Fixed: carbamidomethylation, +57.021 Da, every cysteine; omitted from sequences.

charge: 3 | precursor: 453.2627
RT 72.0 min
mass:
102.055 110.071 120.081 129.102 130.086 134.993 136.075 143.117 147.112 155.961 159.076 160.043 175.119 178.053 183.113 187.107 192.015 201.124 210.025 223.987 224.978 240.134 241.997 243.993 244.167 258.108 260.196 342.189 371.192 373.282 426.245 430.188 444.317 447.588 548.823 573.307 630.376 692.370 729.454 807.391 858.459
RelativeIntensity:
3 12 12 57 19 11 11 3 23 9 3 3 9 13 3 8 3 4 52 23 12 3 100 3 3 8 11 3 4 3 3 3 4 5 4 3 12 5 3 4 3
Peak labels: 102.055 = Imm-E; 129.102 = y1-H2O; 130.086 = y1-NH3; 147.112 = y1; 260.196 = y2; 373.282 = y3; 444.317 = y4; 447.588 = p-NH3^3; 548.823 = y10-H2O^2; 630.376 = y6; 729.454 = y7
Likeliest peptide: KDQKEVDAALLK
Certainty: firm
Theoretical neutral mass: 1356.7613 Da | Precursor mass error: +3.7 ppm | Intensity explained: 30% | Bond coverage: 6 of 11 | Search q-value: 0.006 | From protein: Large ribosomal subunit protein eL6 (RpL6, Q9V9W3) | Residues: 219-230 | Protein's organism: Drosophila melanogaster | Residues whose order the peaks leave open: K1-E5, D7-A8

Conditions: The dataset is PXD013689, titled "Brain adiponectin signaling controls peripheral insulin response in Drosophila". The origin of the sample is Drosophila melanogaster. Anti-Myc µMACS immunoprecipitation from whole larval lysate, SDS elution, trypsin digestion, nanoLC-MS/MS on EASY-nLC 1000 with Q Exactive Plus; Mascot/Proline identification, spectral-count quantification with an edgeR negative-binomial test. Sample conditions: material: whole larvae lysate; extract: anti-Myc immunoprecipitation. The protease here was trypsin.